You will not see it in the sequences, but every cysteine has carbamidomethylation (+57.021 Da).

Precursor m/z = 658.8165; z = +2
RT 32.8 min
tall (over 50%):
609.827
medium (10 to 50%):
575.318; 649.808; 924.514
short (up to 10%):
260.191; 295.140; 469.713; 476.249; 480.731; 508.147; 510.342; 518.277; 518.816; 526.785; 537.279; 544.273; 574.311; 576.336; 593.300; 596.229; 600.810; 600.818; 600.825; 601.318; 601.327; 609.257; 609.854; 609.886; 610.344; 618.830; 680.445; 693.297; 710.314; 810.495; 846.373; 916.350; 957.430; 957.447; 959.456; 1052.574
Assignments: 510.342 y4 | 680.445 y6 +GL | 924.514 y8 +DE | 1052.574 y9 +Q | 526.785 y9++ | 575.318 y10++ +P | 508.147 b4 | 518.277 y9-NH3++ | 295.140 b3-H3PO4 | 596.229 b6-H3PO4 | 846.373 b8-H3PO4 | 959.456 b9-H3PO4 | 609.827 p-H3PO4++ | 649.808 p-H2O++
Sequence: S(ph)PQDEGLHLLK [confident, 99%]
Theoretical neutral mass: 1315.6173 Da | Intensity explained: 74% | Protein's organism: Homo sapiens | Residues whose order the peaks leave open: G6-L7, H8-K11

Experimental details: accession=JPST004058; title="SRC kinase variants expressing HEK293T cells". The analysed material came from Homo sapiens. The sample: strain: HEK293T; material: cell lysate; extract: TiO2 phosphopeptide enrichment. Peptides were generated by digestion with trypsin.